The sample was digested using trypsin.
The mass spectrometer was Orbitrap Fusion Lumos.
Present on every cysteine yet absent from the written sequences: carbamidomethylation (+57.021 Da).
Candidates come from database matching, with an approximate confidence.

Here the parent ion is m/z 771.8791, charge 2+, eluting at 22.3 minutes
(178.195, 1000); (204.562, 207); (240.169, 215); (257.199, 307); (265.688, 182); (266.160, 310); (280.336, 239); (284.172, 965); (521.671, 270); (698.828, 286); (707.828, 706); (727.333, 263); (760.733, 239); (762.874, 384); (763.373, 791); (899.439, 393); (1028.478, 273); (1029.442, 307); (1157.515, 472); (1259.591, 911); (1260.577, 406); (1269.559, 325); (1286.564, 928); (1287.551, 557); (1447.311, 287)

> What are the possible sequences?
KKEEEATEWQHK [0.99]

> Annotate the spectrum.
240.169 b(2)-NH3 | 257.199 b(2) | 266.160 y(2)-H2O | 284.172 y(2) | 698.828 b(11)²⁺ | 707.828 y(11)²⁺ | 762.874 prec-H2O²⁺ | 763.373 prec-NH3²⁺ | 899.439 y(7) | 1028.478 y(8) | 1157.515 y(9) | 1259.591 b(10) | 1286.564 y(10)